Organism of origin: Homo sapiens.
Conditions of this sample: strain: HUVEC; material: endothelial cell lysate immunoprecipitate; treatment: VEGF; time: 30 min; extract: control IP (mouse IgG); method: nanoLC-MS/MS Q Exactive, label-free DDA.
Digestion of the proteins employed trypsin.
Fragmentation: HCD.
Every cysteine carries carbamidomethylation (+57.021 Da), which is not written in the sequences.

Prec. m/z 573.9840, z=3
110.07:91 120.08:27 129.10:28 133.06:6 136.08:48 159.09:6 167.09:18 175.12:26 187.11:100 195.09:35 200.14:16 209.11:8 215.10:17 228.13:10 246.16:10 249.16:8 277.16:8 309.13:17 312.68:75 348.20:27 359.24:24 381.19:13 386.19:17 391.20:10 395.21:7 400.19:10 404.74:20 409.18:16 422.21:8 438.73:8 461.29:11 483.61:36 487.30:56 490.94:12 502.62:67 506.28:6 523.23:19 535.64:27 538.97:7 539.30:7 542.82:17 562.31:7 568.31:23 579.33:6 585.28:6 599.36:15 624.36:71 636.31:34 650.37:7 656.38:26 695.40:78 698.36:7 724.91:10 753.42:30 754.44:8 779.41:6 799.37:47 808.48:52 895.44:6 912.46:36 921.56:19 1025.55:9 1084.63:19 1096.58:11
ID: DVGHNIYILAHQLAR
Match probability: 80%
Could also be: N(deam)VGHNIYILAHQLAR (prob. 10%)
The evidence is split between these peptides.
Neutral mass: 1718.930 Da
What each peak is, taking the likeliest candidate:
| m/z | ion |
|---|---|
| 175.12 | y(1) |
| 246.16 | y(2) |
| 359.24 | y(3) |
| 487.30 | y(4) |
| 624.36 | y(5) |
| 312.68 | y(5)^2+ |
| 695.40 | y(6) |
| 348.20 | y(6)^2+ |
| 808.48 | y(7) |
| 404.74 | y(7)^2+ |
| 921.56 | y(8) |
| 461.29 | y(8)^2+ |
| 1084.63 | y(9) |
| 542.82 | y(9)^2+ |
| 599.36 | y(10)^2+ |
| 656.38 | y(11)^2+ |
| 724.91 | y(12)^2+ |
| 483.61 | y(12)^3+ |
| 753.42 | y(13)^2+ |
| 502.62 | y(13)^3+ |
| 535.64 | y(14)^3+ |
| 215.10 | b(2) |
| 409.18 | b(4) |
| 523.23 | b(5) |
| 636.31 | b(6) |
| 799.37 | b(7) |
| 400.19 | b(7)^2+ |
| 912.46 | b(8) |
| 1025.55 | b(9) |
| 1096.58 | b(10) |
| 895.44 | b(8)-NH3 |
| 187.11 | a(2) |
| 381.19 | a(4) |
| 568.31 | parent-NH3^3+ |
| 167.09 | internal-GH-CO |
| 195.09 | internal-GH |
| 200.14 | internal-NI-CO |
| 209.11 | internal-AH |
| 228.13 | internal-NI |
| 249.16 | internal-IY-CO |
| 277.16 | internal-IY |
| 309.13 | internal-GHN |
| 391.20 | internal-NIY |
| 422.21 | internal-GHNI |
| 110.07 | Imm-H |
| 136.08 | Imm-Y |